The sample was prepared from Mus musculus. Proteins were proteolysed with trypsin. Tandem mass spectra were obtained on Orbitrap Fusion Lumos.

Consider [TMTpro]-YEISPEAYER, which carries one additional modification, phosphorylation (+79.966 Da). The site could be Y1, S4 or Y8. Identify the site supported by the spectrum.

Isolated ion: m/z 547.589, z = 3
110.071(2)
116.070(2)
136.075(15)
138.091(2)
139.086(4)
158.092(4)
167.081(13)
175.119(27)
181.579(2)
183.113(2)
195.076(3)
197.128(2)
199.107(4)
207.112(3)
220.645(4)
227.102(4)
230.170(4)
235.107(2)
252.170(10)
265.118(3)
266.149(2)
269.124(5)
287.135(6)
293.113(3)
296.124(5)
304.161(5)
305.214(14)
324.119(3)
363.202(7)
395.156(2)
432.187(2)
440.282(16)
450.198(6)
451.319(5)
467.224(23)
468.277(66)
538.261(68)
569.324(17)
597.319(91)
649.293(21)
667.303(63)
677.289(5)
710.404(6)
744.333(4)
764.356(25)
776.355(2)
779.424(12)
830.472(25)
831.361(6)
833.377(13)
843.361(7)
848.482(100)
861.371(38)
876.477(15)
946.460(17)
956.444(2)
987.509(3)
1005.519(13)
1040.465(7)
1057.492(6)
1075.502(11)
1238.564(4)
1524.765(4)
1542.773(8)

The fragment evidence, b1 at 468.277, b2 at 597.319 and b3 at 710.404, agrees with S4 but not with Y1. The site that agrees with y4 at 538.261, y5 at 667.303 and y6 at 764.356 is S4 and not Y8. S4 is the modified position, so the peptide reads [TMTpro]-YEIS[Phospho]PEAYER.

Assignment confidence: confident, 99%
Peak annotations:
m/z 597.319: b2
m/z 538.261: y4
m/z 468.277: b1
m/z 667.303: y5
m/z 175.119: y1
m/z 764.356: y6
m/z 467.224: y3
m/z 649.293: y5-H2O
m/z 569.324: a2
m/z 946.460: y8-H3PO4
m/z 440.282: a1
m/z 876.477: b5-H3PO4
m/z 136.075: Y immonium
m/z 305.214: whole tag
m/z 1005.519: b6-H3PO4
m/z 833.377: y7-H3PO4
m/z 779.424: b4-H3PO4
m/z 1075.502: y9-H3PO4
m/z 450.198: y3-NH3
m/z 287.135: y2-NH3
m/z 710.404: b3
m/z 304.161: y2
m/z 199.107: int(PE-CO)
m/z 158.092: y1-NH3
m/z 227.102: int(PE)
m/z 293.113: int(YE)
m/z 207.112: int(AY-CO)
m/z 265.118: int(YE-CO)
m/z 956.444: b5-H2O
m/z 235.107: int(AY)